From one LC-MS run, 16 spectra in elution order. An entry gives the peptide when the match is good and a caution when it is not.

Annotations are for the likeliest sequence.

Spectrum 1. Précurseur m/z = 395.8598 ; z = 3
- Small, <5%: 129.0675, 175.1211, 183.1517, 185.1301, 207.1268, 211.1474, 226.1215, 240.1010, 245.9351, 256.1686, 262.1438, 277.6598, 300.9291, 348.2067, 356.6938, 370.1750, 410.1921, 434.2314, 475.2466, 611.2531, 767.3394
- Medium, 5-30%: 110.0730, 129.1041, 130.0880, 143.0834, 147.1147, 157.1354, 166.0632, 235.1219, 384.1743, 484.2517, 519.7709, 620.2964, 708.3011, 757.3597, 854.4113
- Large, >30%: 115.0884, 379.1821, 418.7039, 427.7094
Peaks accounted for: none
Hits: unknown

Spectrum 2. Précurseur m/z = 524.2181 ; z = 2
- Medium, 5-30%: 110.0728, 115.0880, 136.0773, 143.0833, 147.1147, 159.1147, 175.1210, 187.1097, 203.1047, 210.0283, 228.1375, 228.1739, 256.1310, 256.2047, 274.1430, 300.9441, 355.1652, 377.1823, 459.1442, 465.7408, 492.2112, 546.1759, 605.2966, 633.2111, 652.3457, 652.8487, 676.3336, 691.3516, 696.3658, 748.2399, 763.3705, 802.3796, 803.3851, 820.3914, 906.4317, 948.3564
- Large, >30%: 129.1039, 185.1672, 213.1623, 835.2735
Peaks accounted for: none
Hits: no confident match

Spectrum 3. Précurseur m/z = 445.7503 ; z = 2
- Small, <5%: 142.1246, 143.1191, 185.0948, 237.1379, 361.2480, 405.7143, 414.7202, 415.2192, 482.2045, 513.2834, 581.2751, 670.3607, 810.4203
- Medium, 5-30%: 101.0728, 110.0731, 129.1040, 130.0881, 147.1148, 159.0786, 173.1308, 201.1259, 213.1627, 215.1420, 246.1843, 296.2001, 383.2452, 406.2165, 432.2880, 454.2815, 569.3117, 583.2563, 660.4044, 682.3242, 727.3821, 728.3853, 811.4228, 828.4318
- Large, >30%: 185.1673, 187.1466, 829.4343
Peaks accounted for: [(147.1148, "y1"), (361.2480, "y3"), (432.2880, "y4"), (660.4044, "y6"), (129.1040, "y1-H2O"), (130.0881, "y1-NH3")]
Hits:
* ETDLATIK - 75%
* something unlisted - 25%

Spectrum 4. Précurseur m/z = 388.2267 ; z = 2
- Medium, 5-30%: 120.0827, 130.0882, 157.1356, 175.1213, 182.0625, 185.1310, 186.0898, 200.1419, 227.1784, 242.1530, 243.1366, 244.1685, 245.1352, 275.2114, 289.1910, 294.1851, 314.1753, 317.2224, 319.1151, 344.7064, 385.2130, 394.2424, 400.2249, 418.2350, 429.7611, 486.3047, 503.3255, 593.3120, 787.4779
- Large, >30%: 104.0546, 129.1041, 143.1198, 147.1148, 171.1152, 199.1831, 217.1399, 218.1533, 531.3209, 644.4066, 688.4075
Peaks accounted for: [(147.1148, "y1"), (218.1533, "y2"), (289.1910, "y3"), (418.2350, "y4"), (531.3209, "y5"), (644.4066, "y6"), (245.1352, "b2"), (129.1041, "y1-H2O"), (130.0882, "y1-NH3"), (200.1419, "y2-H2O"), (400.2249, "y4-H2O"), (217.1399, "a2"), (199.1831, "int(LL-CO)"), (227.1784, "int(LL)"), (243.1366, "int(LE)"), (314.1753, "int(LEA)"), (385.2130, "int(LEAA)"), (104.0546, "Imm-M")]
Hits:
* MLLEAAK - 99%
Calculated mass: 774.4310 Da
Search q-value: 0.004

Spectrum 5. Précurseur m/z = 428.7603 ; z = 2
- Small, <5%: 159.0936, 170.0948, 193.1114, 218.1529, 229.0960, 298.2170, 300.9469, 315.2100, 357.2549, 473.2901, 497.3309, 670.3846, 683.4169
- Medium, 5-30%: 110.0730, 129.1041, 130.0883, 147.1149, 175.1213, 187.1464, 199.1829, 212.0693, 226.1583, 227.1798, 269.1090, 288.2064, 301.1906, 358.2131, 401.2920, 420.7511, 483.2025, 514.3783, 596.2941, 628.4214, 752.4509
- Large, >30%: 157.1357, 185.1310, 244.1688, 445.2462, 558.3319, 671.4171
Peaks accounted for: [(175.1213, "y1"), (288.2064, "y2"), (401.2920, "y3"), (514.3783, "y4"), (628.4214, "y5"), (229.0960, "b2"), (212.0693, "b2-NH3")]
Hits:
* NNNLILR - 90%
Calculated mass: 855.4926 Da
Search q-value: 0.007

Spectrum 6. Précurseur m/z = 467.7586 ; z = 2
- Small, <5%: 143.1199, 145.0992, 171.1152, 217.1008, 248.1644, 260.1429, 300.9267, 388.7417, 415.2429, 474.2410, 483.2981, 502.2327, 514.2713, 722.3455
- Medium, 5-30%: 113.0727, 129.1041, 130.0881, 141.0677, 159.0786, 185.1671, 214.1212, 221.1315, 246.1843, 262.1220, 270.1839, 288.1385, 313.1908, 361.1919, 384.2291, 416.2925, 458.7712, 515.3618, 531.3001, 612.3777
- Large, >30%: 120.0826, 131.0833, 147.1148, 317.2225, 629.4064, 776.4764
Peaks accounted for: [(147.1148, "y1"), (248.1644, "y2"), (722.3455, "y6"), (130.0881, "y1-NH3"), (185.1671, "a2")]
Hits:
* VLDMIDTK - 35%
* something unlisted - 65%

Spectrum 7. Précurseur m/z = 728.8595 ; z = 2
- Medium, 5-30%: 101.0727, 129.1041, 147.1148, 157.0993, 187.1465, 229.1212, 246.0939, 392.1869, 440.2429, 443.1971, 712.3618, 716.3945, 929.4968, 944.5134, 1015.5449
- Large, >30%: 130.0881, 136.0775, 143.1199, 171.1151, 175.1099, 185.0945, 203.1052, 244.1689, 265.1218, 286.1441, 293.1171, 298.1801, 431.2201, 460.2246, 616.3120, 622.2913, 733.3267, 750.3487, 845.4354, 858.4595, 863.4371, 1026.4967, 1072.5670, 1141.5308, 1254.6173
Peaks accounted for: [(147.1148, "y1"), (622.2913, "y5"), (1026.4967, "y9"), (431.2201, "b4"), (130.0881, "y1-NH3")]
Hits:
* TSIEFASVNTEMK - 35%
* something unlisted - 65%

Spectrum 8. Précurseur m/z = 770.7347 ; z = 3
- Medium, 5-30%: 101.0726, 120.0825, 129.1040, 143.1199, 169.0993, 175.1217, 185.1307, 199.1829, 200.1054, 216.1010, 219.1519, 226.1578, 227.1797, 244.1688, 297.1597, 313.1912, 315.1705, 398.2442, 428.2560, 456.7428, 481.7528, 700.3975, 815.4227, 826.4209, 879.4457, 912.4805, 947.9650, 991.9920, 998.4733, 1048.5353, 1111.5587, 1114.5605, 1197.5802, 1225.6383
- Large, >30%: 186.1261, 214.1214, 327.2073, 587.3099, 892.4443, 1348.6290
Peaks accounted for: none
Hits: not identified

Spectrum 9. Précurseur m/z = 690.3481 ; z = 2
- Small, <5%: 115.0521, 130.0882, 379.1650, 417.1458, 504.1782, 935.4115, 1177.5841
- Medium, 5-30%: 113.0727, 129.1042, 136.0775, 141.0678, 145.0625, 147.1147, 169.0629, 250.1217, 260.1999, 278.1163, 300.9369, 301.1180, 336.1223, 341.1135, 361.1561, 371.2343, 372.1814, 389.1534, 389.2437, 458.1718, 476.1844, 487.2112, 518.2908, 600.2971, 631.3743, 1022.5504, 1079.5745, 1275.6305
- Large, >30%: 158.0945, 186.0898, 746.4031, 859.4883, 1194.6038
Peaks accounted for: [(147.1147, "y1"), (389.2437, "y3"), (518.2908, "y4"), (130.0882, "y1-NH3"), (371.2343, "y3-H2O"), (136.0775, "Imm-Y")]
Hits:
* QYEKQQGEIEK - 25%
* NEVELNYELEK - 10%
* something unlisted - 65%
The evidence is split between these peptides.

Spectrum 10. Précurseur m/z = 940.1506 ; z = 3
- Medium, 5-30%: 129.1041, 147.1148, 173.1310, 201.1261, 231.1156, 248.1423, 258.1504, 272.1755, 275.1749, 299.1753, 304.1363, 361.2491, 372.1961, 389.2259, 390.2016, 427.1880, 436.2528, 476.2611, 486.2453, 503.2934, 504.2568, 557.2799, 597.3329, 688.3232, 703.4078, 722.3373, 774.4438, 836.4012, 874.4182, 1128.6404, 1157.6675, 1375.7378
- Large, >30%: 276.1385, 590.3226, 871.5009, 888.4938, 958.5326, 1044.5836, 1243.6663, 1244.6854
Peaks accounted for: none
Hits: none found

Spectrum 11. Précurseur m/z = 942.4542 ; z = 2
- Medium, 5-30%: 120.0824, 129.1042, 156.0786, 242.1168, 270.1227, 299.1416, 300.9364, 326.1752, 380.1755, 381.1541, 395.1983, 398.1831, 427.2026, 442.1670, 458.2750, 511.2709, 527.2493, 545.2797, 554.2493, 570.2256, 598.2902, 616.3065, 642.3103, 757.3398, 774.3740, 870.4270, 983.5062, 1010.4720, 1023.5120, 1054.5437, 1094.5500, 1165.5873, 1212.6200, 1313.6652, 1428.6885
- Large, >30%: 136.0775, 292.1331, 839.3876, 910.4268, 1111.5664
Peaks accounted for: none
Hits: unassigned

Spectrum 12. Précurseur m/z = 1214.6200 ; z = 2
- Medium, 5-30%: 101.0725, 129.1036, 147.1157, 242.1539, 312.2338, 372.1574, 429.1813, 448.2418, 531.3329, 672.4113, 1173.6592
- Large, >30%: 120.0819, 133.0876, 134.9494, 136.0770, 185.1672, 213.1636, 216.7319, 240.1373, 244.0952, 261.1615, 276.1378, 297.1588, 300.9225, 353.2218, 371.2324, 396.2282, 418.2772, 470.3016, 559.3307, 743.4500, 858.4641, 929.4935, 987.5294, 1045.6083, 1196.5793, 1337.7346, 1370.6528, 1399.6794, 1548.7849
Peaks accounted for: none
Hits: no reliable match

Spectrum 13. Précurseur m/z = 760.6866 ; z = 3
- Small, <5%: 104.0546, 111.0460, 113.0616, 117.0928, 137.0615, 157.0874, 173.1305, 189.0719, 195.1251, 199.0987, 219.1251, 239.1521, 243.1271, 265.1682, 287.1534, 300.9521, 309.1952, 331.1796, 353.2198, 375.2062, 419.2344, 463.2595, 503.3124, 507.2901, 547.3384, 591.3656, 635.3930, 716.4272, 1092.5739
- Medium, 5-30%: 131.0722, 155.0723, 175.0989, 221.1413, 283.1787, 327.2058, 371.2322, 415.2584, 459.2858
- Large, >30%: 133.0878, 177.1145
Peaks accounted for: none
Hits: unknown

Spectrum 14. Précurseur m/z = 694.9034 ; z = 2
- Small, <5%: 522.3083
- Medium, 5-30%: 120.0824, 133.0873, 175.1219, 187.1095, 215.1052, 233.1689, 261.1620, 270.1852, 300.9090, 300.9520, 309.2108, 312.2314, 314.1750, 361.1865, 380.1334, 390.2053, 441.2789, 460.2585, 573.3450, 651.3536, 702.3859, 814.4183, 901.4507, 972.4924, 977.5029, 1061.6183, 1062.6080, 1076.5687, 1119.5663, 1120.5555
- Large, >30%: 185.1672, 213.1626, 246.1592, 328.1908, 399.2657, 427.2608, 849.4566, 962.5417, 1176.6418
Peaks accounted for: [(175.1219, "y1"), (246.1592, "y2"), (361.1865, "y3"), (460.2585, "y4"), (573.3450, "y5"), (702.3859, "y6"), (849.4566, "y7"), (962.5417, "y8"), (1061.6183, "y9"), (1176.6418, "y10"), (213.1626, "b2"), (328.1908, "b3"), (427.2608, "b4"), (522.3083, "y9-H2O++"), (185.1672, "a2"), (399.2657, "a4"), (187.1095, "int(VD-CO)"), (215.1052, "int(VD)"), (233.1689, "int(IF-CO)"), (261.1620, "int(IF)"), (314.1750, "int(VDV)"), (390.2053, "int(IFE)"), (120.0824, "Imm-F")]
Hits:
* LVDVIFELVDAR - 99%
Calculated mass: 1387.7711 Da
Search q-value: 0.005

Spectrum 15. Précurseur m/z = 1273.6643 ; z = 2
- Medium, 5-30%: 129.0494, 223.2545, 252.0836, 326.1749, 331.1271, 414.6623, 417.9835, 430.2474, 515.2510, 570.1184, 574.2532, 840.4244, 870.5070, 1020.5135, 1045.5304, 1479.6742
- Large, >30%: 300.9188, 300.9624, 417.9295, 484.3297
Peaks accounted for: none
Hits: unidentified

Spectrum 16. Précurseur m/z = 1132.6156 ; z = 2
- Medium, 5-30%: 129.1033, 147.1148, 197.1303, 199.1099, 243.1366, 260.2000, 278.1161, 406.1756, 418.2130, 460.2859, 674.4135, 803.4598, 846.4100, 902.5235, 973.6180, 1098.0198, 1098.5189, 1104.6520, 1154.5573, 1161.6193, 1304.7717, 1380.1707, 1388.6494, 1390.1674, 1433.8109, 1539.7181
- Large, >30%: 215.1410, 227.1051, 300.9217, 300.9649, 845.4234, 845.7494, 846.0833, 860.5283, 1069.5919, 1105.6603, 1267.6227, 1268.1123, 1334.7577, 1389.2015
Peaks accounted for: none
Hits: unidentified

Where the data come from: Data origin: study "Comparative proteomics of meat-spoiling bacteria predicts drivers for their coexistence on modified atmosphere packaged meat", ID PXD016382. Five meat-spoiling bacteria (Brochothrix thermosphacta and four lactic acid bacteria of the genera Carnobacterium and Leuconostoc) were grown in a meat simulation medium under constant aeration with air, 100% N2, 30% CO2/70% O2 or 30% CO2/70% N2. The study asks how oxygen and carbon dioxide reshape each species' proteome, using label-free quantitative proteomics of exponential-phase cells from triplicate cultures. Sample details: material: bacterial cells; medium: meat simulation medium; time: exponential growth phase. Cleavage enzyme: trypsin. Data were collected with HCD fragmentation on Q Exactive HF-X.